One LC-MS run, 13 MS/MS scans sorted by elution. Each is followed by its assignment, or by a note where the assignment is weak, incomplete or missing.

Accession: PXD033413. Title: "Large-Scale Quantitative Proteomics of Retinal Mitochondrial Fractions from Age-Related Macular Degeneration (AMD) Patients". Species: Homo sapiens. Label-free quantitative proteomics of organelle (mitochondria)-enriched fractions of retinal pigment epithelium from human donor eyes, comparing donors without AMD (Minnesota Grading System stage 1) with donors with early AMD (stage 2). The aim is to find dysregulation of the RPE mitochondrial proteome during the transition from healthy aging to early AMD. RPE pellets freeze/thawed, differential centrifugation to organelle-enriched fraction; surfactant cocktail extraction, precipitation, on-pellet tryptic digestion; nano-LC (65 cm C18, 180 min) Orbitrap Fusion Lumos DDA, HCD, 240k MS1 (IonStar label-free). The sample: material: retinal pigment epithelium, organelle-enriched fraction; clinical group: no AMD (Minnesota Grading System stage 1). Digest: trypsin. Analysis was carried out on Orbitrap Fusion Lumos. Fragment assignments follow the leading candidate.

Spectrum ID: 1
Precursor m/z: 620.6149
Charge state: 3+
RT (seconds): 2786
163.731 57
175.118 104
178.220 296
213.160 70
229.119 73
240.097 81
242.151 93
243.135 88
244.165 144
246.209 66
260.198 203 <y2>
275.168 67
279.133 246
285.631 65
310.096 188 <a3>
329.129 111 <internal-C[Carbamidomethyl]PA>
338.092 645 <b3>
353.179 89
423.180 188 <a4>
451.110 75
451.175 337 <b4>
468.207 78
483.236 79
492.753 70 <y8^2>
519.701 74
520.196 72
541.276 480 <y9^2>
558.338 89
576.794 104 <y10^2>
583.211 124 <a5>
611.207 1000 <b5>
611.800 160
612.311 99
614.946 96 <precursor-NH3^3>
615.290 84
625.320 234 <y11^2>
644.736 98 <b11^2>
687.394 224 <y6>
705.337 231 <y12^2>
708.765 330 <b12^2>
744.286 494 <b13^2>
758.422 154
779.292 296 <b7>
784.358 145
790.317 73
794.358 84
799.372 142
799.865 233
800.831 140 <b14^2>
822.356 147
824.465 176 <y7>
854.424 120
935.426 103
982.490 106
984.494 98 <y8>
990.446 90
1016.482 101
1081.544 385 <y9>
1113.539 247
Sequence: C[Pyro-carbamidomethyl]GHLC[Carbamidomethyl]PAPC[Carbamidomethyl]HDQALIK
Certainty: likely
Measured neutral mass: 1858.823 Da

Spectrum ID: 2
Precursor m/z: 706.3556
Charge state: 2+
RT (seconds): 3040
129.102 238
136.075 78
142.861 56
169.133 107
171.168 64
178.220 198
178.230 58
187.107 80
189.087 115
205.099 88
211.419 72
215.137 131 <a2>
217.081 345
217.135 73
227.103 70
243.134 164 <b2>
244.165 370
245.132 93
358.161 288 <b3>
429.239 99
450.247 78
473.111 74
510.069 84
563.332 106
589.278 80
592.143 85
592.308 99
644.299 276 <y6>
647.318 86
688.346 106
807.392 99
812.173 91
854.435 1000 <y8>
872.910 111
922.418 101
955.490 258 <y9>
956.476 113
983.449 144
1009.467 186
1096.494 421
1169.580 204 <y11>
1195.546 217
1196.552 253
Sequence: IEDVTPIPSD[Dehydrated]STR
Certainty: long shot
Alternative assignments: IEDVTPIPSDST[Dehydrated]R (long shot); IEDVTPIPS[Dehydrated]DSTR (long shot); IEDVTPIPSDS[Dehydrated]TR (long shot)
Measured neutral mass: 1410.697 Da

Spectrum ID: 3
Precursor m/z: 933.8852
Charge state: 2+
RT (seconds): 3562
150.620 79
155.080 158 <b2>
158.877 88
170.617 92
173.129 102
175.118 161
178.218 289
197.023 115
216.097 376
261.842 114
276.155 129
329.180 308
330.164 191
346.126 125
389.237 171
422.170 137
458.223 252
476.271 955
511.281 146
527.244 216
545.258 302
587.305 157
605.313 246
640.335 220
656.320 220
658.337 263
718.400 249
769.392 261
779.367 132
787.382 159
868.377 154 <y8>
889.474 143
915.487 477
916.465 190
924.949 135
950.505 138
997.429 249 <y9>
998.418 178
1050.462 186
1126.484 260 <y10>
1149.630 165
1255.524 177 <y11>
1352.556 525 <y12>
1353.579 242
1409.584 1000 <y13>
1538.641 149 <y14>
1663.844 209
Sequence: GPSSEGPEEED[Dehydrated]GEGFSFK
Certainty: long shot
Alternative assignments: GPSSEGPEEEDGEGFS[Dehydrated]FK (long shot)
Measured neutral mass: 1865.756 Da

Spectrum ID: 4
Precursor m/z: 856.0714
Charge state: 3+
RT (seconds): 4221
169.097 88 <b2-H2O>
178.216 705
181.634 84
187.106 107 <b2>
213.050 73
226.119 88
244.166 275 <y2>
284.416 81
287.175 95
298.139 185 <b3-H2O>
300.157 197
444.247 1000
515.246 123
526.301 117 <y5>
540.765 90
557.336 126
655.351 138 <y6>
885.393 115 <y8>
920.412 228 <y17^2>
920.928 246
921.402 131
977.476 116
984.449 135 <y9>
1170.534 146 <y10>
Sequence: VSEANLIGTGTSEHWVDDEGPQPK
Certainty: very likely
Cleavages seen: 8 of 23
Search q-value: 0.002
Taxon: Homo sapiens
Measured neutral mass: 2565.192 Da

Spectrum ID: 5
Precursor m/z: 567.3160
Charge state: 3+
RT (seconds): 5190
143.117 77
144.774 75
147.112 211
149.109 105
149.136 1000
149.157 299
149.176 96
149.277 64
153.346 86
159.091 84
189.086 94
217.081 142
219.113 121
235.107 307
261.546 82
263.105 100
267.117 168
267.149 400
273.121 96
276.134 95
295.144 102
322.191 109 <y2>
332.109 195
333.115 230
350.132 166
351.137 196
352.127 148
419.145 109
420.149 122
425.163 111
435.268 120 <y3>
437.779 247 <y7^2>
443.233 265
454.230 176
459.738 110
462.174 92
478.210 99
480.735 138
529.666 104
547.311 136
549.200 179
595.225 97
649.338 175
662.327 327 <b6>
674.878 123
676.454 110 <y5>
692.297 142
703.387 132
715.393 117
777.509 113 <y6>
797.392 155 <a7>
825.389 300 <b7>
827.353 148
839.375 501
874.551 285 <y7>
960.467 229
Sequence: RFDVSGYPTLKIFR selected as M+1
Certainty: very likely
Cleavages seen: 6 of 13
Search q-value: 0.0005
Taxon: Homo sapiens
Measured neutral mass: 1698.926 Da (M+1 peak)

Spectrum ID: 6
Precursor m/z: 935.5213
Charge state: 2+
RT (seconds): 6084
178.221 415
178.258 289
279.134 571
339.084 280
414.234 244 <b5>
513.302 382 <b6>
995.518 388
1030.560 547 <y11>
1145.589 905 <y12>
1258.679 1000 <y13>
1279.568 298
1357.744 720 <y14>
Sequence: GITAAVVIN[Deamidated]GSVANVGGTLR
Certainty: very likely
Cleavages seen: 5 of 19
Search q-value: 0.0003
Taxon: Homo sapiens
Measured neutral mass: 1869.028 Da

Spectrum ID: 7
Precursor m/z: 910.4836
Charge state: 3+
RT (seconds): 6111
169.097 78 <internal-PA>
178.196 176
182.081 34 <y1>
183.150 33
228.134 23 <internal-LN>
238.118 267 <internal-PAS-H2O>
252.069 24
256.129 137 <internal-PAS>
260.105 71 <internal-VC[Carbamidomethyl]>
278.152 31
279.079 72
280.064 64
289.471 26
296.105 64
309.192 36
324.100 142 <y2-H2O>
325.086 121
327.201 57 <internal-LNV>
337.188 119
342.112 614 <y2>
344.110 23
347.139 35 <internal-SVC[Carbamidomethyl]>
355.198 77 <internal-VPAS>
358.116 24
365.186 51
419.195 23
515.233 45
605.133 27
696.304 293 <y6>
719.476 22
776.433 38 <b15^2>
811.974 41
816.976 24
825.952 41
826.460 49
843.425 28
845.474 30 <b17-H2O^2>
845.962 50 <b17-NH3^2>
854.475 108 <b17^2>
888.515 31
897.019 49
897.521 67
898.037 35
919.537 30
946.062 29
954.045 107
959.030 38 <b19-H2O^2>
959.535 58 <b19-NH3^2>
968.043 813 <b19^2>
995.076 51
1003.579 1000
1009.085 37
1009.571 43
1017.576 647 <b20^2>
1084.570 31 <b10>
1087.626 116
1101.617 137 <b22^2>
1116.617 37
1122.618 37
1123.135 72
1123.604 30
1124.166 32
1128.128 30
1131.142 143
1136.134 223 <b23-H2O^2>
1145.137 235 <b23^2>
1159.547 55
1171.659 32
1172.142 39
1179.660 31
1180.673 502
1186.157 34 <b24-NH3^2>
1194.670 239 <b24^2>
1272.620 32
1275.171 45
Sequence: ESLSGQAVRRPLVASVGLNVPASVC[Carbamidomethyl]Y
Certainty: very likely
Cleavages seen: 9 of 25
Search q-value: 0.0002
Measured neutral mass: 2728.429 Da

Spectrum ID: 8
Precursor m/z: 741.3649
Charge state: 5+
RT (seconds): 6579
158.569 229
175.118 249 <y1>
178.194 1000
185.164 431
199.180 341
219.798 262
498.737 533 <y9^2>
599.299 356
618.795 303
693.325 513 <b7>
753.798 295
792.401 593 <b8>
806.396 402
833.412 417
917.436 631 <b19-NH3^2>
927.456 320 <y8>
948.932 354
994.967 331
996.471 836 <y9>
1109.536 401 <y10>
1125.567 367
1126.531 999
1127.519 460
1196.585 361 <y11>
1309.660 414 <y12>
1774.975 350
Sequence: HVGDLGNVTADKDGVADVSIEDSVISLS[Dehydrated]GDHC[Carbamidomethyl]IIGR
Certainty: long shot
Alternative assignments: HVGDLGNVTADKDGVADVSIEDSVISLSGD[Dehydrated]HC[Carbamidomethyl]IIGR (long shot)
Measured neutral mass: 3701.788 Da

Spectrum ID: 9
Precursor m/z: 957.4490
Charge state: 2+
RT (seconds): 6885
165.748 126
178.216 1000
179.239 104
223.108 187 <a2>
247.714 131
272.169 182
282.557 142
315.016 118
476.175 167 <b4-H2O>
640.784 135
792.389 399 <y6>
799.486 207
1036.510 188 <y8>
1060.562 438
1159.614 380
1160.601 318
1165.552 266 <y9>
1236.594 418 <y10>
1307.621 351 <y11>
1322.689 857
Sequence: SYENLAAEIMPVEYRE
Certainty: very likely
Cleavages seen: 5 of 15
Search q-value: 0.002
Taxon: Homo sapiens
Measured neutral mass: 1912.883 Da

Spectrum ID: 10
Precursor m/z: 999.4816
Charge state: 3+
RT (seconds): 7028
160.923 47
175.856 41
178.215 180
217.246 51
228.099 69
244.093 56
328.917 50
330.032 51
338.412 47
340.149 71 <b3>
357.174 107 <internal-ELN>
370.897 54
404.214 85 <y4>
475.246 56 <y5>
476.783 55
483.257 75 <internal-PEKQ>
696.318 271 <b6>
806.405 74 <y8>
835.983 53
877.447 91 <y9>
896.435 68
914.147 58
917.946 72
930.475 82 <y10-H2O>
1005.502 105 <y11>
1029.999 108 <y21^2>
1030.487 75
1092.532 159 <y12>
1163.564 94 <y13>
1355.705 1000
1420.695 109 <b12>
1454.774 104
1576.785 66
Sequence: [Glu->pyro-Glu]-EVELNELEPEKQPMNAASGAAMSLAGAEK
Certainty: long shot
Measured neutral mass: 2995.423 Da

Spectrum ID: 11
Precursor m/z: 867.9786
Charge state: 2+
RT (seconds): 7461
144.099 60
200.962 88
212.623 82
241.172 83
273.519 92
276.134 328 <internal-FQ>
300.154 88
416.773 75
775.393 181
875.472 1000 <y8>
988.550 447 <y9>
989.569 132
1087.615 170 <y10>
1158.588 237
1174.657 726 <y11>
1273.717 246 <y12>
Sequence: SVFQVSVLPGNVGYLR
Certainty: very likely
Cleavages seen: 5 of 15
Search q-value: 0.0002
Taxon: Homo sapiens
Measured neutral mass: 1733.943 Da

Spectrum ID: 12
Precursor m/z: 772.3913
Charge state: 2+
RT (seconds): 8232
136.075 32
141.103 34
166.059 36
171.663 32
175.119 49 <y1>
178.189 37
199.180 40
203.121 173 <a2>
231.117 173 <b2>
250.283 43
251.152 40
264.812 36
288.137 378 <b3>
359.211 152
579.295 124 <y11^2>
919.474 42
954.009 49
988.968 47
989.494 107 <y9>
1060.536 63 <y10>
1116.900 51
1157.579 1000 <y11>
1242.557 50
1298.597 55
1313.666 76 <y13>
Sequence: MVGVPAALD[Dehydrated]MMLTGR
Certainty: long shot
Alternative assignments: MVGVPAALDMMLT[Dehydrated]GR (long shot)
Measured neutral mass: 1542.768 Da

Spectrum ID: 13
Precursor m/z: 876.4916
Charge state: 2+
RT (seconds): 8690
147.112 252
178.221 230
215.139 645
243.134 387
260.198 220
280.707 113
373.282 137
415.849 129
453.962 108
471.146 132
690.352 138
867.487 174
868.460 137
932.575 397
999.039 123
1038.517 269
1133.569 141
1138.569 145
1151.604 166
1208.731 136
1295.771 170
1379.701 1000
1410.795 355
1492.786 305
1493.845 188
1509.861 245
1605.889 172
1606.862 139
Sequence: no peptide assigned
Measured neutral mass: 1750.969 Da